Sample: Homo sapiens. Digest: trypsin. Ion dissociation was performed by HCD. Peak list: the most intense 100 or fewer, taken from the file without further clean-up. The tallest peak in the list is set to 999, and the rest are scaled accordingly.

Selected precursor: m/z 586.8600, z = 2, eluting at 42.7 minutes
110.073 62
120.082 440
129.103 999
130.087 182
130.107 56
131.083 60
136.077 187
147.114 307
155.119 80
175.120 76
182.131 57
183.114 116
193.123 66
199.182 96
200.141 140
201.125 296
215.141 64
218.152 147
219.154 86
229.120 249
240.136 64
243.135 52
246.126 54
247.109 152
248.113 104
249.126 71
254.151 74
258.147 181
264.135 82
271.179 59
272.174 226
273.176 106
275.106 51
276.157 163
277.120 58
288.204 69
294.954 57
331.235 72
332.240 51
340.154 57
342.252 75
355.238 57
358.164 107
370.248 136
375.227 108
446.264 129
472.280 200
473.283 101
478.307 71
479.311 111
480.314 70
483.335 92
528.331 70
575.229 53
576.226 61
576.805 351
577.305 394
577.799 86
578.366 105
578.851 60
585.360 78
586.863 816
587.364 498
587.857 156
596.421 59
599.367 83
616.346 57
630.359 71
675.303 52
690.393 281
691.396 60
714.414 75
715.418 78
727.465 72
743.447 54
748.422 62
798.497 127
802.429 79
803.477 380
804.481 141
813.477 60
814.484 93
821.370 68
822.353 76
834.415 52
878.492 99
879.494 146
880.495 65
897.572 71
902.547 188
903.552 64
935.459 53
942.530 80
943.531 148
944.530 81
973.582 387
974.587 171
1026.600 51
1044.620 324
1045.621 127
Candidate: KAAVIIMAVEK
Certainty: 0.99
Alternatives: -
Formula: C53H97N13O14S
Theoretical neutral mass: 1171.6999 Da
Precursor error: +4.8 ppm
Precursor neutral mass: 1171.705 Da
Annotated peaks: 129.103 -> y1-H2O, 130.087 -> y1-NH3, 130.107 -> y1-H2O M+1, 147.114 -> y1, 182.131 -> b2-H2O, 183.114 -> b2-NH3, 200.141 -> b2, 254.151 -> b3-NH3, 258.147 -> y2-H2O, 271.179 -> b3, 276.157 -> y2, 342.252 -> a4, 355.238 -> int. AAVI, 370.248 -> b4, 375.227 -> y3, 446.264 -> y4, 483.335 -> b5, 577.305 -> y5, 586.863 -> parent^2+, 587.364 -> parent^2+ M+1, 596.421 -> b6, 690.393 -> y6, 691.396 -> y6 M+1, 727.465 -> b7, 798.497 -> b8, 803.477 -> y7, 804.481 -> y7 M+1, 897.572 -> b9, 902.547 -> y8, 903.552 -> y8 M+1, 973.582 -> y9, 974.587 -> y9 M+1, 1026.600 -> b10, 1044.620 -> y10, 1045.621 -> y10 M+1